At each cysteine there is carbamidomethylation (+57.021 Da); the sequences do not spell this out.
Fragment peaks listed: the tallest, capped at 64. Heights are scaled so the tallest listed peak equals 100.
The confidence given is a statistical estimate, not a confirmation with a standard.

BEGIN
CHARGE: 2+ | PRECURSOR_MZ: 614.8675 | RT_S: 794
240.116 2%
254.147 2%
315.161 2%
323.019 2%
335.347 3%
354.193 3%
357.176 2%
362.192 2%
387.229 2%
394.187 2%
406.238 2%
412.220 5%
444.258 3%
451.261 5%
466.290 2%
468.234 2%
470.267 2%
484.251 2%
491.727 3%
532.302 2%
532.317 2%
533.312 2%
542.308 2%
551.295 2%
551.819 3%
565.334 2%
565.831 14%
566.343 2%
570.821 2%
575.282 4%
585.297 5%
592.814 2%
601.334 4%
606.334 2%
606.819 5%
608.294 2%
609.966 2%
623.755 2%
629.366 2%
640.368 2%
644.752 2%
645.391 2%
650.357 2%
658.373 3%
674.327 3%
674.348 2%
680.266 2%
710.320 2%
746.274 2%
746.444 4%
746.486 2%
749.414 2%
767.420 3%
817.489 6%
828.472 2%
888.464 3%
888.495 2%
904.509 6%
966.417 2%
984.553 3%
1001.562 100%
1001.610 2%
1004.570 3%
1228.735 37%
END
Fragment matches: {"1001.562": "y10", "904.509": "y9", "817.489": "y8", "746.444": "y7", "984.553": "y10-NH3", "645.391": "y6", "357.176": "internal PSAT", "532.302": "y5", "565.334": "y11²⁺"}
Proposed sequence: VKPSATIAVSQK [very strong]
Elemental formula: C54H97N15O17
Theoretical neutral mass: 1227.7187 Da
Precursor error: +1.4 ppm
Matched intensity: 41%
Protein match: Aminotransferase (aspC, Q57C18)
Protein's organism: Brucella abortus
Precursor neutral mass: 1227.720 Da
Residues whose order the peaks leave open: A8-K12

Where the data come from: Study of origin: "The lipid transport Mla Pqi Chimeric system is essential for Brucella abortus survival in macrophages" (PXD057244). Sample organism: Brucella abortus. The digesting enzyme was trypsin. MS used: timsTOF Pro.